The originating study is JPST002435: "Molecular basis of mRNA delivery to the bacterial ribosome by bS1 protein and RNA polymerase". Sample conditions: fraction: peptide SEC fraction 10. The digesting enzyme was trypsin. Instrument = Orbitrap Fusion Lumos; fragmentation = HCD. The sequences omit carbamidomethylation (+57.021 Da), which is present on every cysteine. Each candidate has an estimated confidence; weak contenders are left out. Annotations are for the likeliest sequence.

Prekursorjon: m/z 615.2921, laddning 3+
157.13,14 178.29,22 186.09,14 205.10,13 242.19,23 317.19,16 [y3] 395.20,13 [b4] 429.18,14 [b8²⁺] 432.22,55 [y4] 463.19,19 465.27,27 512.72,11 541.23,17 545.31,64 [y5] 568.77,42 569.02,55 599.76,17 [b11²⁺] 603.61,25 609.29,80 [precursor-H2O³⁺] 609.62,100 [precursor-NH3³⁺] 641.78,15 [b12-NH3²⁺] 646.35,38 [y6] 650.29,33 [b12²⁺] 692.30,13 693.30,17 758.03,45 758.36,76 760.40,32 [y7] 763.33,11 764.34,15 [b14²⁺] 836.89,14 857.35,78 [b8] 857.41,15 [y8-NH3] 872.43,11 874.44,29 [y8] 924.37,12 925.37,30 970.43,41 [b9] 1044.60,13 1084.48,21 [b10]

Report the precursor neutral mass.
1842.854 Da, obtained as 3 × (m/z − 1.00728).

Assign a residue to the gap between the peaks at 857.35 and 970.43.
A residue mass of 113.08, that of leucine or isoleucine (L/I), matches the observed gap of 113.08.

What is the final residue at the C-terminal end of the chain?
The residue is arginine (R).

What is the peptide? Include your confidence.
#1 SVAHSMEDINNTIDAAR - 99%